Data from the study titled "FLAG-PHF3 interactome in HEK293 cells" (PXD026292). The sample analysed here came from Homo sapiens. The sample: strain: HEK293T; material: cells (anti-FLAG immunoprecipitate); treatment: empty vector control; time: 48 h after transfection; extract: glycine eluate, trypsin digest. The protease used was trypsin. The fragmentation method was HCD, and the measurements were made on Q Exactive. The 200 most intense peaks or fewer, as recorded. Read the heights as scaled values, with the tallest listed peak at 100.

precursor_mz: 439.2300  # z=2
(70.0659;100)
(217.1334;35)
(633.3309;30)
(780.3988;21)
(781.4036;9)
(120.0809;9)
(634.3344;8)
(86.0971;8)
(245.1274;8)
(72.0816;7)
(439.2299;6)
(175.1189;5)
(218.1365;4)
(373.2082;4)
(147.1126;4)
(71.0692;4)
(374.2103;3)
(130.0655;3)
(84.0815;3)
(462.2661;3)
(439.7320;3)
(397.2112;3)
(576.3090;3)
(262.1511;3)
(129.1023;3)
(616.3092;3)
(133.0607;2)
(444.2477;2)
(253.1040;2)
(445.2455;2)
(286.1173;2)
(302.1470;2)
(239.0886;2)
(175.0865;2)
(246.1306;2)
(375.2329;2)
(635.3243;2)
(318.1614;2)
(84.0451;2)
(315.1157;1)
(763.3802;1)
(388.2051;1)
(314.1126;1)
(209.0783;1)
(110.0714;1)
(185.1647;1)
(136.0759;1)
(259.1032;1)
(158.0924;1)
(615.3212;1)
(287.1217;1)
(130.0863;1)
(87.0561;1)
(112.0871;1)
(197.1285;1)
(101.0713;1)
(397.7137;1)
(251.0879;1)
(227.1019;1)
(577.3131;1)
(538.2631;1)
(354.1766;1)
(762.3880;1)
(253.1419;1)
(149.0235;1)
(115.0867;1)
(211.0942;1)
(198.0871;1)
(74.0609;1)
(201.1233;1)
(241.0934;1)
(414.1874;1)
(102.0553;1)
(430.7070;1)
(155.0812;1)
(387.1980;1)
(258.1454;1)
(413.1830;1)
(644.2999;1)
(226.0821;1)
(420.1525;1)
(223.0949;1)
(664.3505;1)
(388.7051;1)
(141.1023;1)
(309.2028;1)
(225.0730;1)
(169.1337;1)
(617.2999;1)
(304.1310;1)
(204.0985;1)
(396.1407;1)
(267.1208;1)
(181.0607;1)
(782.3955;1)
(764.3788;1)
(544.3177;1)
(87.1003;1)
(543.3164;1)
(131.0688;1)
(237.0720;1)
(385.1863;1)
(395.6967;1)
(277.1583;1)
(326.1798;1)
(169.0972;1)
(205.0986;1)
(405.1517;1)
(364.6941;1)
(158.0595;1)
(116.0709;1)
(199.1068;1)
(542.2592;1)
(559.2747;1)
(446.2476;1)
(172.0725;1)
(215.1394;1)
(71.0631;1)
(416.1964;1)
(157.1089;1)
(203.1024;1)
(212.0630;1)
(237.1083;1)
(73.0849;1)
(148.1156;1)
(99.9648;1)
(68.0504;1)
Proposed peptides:
- PFGNSISR [near certain, 99%]
PTMs: none; Formula: C38H60N12O12; Error: +0.1 ppm; Matched intensity: 75%; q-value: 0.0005; Protein's organism: Homo sapiens; Precursor neutral mass: 876.445 Da
Annotated peaks: y1+ 175.12, y2+ 262.15, y3+ 375.23, y4+ 462.27, y5+ 576.31, y6+ 633.33, y7+ 780.40, b2+ 245.13, b3+ 302.15, b4+ 416.20, b6+ 616.31, y1-H2O+ 157.11, y1-NH3+ 158.09, y6-H2O+ 615.32, y7-H2O+ 762.39, y7-NH3+ 763.38, a2+ 217.13, precursor++ 439.23, int GN 172.07, int SI 201.12, int FG 205.10, int GNS-H2O 241.09, int GNS 259.10, P immonium 70.07, L/I immonium 86.10, N immonium 87.06, R-NH3 immonium 112.09, F immonium 120.08, P immonium isotope 71.07, L/I immonium isotope 87.10, a2+ isotope 218.14, b2+ isotope 246.13, precursor++ isotope 439.73, y5+ isotope 577.31, y6+ isotope 634.33, y7-NH3+ isotope 764.38, y7+ isotope 781.40